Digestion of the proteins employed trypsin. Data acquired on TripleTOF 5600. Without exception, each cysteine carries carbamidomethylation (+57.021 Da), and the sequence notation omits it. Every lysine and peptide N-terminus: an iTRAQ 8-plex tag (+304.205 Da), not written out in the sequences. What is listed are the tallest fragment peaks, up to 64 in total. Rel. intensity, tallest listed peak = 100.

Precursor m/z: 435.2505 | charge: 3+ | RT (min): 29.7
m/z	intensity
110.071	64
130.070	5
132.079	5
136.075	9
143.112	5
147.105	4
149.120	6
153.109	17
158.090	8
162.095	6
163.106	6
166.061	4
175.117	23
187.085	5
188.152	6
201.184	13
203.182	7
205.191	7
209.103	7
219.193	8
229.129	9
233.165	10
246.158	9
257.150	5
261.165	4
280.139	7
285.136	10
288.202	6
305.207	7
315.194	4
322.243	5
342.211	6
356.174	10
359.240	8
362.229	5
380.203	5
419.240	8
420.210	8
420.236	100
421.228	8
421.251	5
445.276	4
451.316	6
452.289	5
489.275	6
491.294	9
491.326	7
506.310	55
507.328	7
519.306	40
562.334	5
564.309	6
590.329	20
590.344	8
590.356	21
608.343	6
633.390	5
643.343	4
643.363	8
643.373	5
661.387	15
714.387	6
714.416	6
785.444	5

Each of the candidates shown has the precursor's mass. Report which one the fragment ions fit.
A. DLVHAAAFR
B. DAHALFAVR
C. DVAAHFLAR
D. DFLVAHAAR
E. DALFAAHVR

DVAAHFLAR, option C. Ion matches (b and y): 2 for A, 2 for B, 11 for C, 3 for D and 2 for E.

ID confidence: very strong
Peak assignments: 175.12 (y1) | 246.16 (y2) | 359.24 (y3) | 506.31 (y4) | 643.36 (y5) | 714.42 (y6) | 785.44 (y7) | 420.24 (b1) | 519.31 (b2) | 590.34 (b3) | 661.39 (b4) | 158.09 (y1-NH3) | 229.13 (y2-NH3) | 342.21 (y3-NH3) | 489.28 (y4-NH3) | 643.37 (b4-H2O) | 633.39 (a4) | 209.10 (int(AH)) | 280.14 (int(AAH)) | 285.14 (int(HF)) | 356.17 (int(AHF)) | 110.07 (immonium H)